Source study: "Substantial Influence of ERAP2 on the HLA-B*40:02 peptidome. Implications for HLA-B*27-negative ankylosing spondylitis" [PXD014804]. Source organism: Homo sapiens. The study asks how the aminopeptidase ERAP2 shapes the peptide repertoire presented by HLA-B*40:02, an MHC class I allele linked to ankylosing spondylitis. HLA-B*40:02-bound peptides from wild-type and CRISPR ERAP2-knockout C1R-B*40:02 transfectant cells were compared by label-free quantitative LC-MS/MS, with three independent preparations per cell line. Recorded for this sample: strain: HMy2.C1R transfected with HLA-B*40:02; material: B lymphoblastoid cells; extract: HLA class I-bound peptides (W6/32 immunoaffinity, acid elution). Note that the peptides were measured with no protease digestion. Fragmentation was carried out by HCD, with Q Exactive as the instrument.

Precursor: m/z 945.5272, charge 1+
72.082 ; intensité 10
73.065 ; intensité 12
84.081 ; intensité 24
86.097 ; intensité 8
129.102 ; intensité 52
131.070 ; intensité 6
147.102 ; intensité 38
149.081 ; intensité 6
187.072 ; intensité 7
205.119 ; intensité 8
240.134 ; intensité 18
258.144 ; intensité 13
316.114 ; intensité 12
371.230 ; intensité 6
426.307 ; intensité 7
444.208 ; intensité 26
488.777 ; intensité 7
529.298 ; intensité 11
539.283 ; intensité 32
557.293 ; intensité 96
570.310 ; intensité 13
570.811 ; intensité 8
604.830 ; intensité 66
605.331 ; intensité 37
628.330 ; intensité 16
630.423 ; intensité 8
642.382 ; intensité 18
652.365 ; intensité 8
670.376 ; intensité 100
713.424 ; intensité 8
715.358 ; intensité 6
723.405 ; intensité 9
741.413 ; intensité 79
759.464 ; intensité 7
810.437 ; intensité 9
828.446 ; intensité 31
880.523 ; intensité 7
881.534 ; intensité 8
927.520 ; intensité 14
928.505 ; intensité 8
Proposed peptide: GEEKLIASV
Est. probability: 0.99
Modifications: none
Calculated mass: 944.5179 Da
Mass error: +2.2 ppm
Bonds covered: 7 of 8
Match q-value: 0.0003
Protein match: Exosome complex component RRP4 (EXOSC2, Q13868)
Protein positions: 48-56
Organism: Homo sapiens
Order not shown by the fragments: G1-E2
Marked peaks:
y2: 205.119
y6: 630.423
y7: 759.464
b2: 187.072
b3: 316.114
b4: 444.208
b5: 557.293
b6: 670.376
b7: 741.413
b8: 828.446
y3-H2O: 258.144
y4-H2O: 371.230
b5-H2O: 539.283
b6-H2O: 652.365
b7-H2O: 723.405
b8-H2O: 810.437
a5: 529.298
a6: 642.382
a7: 713.424
p-H2O: 927.520
p-NH3: 928.505
int KLIA: 426.307
immonium V: 72.082
immonium K-NH3: 84.081
immonium L/I: 86.097